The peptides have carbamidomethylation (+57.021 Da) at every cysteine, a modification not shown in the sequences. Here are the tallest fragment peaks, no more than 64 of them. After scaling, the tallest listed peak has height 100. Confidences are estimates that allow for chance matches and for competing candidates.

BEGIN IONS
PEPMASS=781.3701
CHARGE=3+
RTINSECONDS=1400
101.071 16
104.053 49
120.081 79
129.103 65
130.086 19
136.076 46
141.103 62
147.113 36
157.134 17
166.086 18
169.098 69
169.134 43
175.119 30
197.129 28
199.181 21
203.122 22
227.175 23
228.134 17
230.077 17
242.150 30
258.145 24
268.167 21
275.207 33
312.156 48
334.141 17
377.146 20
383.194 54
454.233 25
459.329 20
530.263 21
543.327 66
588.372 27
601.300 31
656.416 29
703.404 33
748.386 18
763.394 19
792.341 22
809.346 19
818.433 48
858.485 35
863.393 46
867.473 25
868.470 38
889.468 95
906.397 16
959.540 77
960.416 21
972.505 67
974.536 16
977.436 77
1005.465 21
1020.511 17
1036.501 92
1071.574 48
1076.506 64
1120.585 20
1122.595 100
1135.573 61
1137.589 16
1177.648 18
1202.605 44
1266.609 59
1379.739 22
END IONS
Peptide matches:
- APVDAFFDNVMVM[+15.9949]ADDEALKK (0.95)
Modified residues: oxidation on M13
Monoisotopic mass: 2341.0970 Da
Backbone bonds with an ion: 17 of 20
Species: Vibrio cholerae
What each peak is: y8 889.468, y9 1036.501, imm. F 120.081, b9 977.436, b2 169.098, y9-CH4SO 972.505, y1-H2O 129.103, b10 1076.506, a2 141.103, y10 1135.573, y11 1266.609, b4 383.194, imm. M 104.053, y10-CH4SO 1071.574, PVD internal 312.156, y7 818.433, b8 863.393, y11-CH4SO 1202.605, PV-CO internal 169.134, y1 147.113, y6 703.404, y2 275.207, b6 601.300, PV internal 197.129, y5 588.372, b5 454.233, b3 268.167, b9-NH3 960.416, PVDAF internal 530.263, y4 459.329, FDN internal 377.146, y1-NH3 130.086, DN internal 230.077, DAF internal 334.141

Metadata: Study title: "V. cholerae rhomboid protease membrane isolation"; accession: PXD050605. Source species: Vibrio cholerae O1 biovar El Tor str. N16961. Recorded for this sample: strain: N16961; material: membrane fraction; fraction: gel band 10. The proteins underwent trypsin digestion. These spectra were measured on Orbitrap Fusion Lumos.